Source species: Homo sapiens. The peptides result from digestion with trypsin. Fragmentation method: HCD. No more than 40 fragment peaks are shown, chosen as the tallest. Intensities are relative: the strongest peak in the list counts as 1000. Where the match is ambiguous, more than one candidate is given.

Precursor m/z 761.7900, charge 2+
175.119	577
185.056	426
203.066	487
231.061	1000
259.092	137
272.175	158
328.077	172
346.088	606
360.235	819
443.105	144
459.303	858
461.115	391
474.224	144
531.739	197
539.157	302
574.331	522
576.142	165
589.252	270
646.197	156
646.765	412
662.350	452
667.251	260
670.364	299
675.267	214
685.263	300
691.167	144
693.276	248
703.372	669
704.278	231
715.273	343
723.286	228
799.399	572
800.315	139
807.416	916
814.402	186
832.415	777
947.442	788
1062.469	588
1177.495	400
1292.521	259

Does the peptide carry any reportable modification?
No, none.

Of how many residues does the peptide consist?
Number of residues: 13.

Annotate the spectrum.
y1 175.119, a2 203.066, b2 231.061, internal EE 259.092, b3-H2O 328.077, b3 346.088, y3 360.235, b4-H2O 443.105, y4 459.303, b4 461.115, y8²⁺ 474.224, y9²⁺ 531.739, y5 574.331, b5 576.142, y10²⁺ 589.252, y11²⁺ 646.765, b6 691.167, y6 703.372, y12²⁺ 704.278, y7-H2O 814.402, y7 832.415, y8 947.442, y9 1062.469, y10 1177.495, y11 1292.521

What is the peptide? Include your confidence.
DDDDDDEEDVGKR 99%

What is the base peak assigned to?
m/z 231.061 = b2; the first 2 residues (DD), charge 1+.

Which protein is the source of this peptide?
Protein MAK16 homolog (MAK16, Q9BXY0), residues 206 to 218.

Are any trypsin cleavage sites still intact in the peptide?
1 skipped, after K12.